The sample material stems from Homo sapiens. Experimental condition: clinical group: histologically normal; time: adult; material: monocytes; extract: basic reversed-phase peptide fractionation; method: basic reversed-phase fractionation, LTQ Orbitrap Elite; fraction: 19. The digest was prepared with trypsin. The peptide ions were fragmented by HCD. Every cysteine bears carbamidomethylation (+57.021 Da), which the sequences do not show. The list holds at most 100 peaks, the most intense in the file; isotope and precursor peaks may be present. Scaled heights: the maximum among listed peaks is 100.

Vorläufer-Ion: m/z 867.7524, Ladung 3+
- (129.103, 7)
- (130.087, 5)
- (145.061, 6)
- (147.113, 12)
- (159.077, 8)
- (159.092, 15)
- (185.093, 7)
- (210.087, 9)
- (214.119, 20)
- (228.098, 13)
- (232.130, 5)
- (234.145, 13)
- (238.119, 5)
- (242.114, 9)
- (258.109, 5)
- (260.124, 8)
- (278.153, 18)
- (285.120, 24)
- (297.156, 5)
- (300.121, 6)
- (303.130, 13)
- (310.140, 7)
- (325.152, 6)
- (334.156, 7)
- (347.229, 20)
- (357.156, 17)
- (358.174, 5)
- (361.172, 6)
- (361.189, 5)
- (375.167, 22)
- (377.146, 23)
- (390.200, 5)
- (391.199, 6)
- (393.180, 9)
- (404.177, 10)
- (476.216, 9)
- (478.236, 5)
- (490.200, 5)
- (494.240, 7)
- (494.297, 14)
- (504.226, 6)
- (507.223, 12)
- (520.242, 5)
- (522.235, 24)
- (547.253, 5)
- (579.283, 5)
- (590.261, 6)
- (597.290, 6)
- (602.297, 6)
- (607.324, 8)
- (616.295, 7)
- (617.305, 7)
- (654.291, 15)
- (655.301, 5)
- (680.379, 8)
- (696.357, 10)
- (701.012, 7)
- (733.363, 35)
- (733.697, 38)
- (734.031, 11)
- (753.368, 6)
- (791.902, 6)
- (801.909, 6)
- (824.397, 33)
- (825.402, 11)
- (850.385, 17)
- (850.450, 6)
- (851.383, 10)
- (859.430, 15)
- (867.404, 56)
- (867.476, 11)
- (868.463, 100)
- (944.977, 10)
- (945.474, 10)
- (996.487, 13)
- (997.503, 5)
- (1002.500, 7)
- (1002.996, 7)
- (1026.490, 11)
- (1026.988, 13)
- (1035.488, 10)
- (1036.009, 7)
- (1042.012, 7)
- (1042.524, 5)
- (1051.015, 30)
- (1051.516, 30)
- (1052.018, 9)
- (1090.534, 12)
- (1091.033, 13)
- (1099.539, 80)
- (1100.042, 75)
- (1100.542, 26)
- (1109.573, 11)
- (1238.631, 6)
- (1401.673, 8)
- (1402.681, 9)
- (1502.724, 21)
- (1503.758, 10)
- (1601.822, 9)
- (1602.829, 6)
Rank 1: [+43.0058]-TTGTPPDSSLVTYELHSRPEQDK
Estimated confidence: 99%
Formula: C110H173N31O42
Calculated mass: 2600.2354 Da
Precursor error: -0.0 ppm
Matched intensity: 33%
Protein: Dynactin subunit 2 (DCTN2, Q13561)
Position in protein: 195-217
Peak labels: 129.103: y1-H2O, 130.087: y1-NH3, 145.061: b1, 147.113: y1, 228.098: b2-H2O, 260.124: y4++, 285.120: b3-H2O, 300.121: int. PDS, 303.130: b3, 310.140: int. PPD, 390.200: y3, 404.177: b4, 597.290: int. PPDSSL, 616.295: y5, 859.430: y7, 944.977: y16++, 945.474: y16++ isotope, 996.487: y8, 1002.500: y17++, 1002.996: y17++ isotope, 1042.012: b19++, 1051.015: y18++, 1051.516: y18++ isotope, 1052.018: y18++ 2nd isotope, 1090.534: y19-H2O++, 1091.033: y19-H2O++ isotope, 1099.539: b11, 1100.542: b11 isotope, 1109.573: y9, 1238.631: y10, 1401.673: y11, 1402.681: y11 isotope, 1502.724: y12